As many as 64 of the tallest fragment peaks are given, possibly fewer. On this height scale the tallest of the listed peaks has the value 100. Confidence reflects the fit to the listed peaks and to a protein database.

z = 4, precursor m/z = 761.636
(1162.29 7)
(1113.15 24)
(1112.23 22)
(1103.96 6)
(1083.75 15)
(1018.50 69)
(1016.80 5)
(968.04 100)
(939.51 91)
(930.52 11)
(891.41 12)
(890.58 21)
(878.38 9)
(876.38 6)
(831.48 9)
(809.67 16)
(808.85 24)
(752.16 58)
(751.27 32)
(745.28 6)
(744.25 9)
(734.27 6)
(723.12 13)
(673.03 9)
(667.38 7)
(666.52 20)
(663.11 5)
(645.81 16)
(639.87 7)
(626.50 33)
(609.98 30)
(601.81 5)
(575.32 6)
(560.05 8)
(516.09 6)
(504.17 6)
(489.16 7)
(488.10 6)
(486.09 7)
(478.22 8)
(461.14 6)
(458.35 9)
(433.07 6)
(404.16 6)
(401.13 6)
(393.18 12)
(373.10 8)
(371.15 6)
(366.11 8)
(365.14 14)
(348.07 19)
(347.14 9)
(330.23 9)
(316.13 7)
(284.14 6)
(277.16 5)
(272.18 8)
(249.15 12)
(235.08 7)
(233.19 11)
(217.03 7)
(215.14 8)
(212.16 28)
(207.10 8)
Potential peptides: {"GTAYITDVGMTGPYDGILGMDRETIIKR": "99%"}
Elemental formula: C132H215N35O43S2
Theoretical neutral mass: 3042.5154 Da
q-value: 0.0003
Protein: 2',3'-cyclic-nucleotide 2'-phosphodiesterase (ymdB, O31775)
Taxon: Bacillus subtilis
Observed mass: 3042.515 Da
Residues whose order the peaks leave open: G1-Y4, I5-V8, T11-G12, G16-I17, G19-D21, R22-R28
Annotated peaks:
- b3-H2O+, 212.16
- a4+, 365.14
- b4+, 393.18
- y7++, 458.35
- a5+, 478.22
- y10++, 609.98
- y16+++, 626.50
- y11++, 666.52
- y12++ or y19+++, 723.12
- y13++, 751.27
- y14++, 808.85
- b9+, 878.38
- y15++, 890.58
- y18++, 1018.50
- y19++, 1083.75
- y20++, 1112.23

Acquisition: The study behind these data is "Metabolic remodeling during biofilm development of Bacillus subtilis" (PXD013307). The origin of the sample is Bacillus subtilis subsp. subtilis NCIB 3610 = ATCC 6051 = DSM 10. Sample details: strain: NCIB 3610; material: pellicle biofilm cells; time: 32 h. Cleaved with trypsin. Fragment ions were generated by HCD. Expect fragment mass errors of up to 0.5 m/z.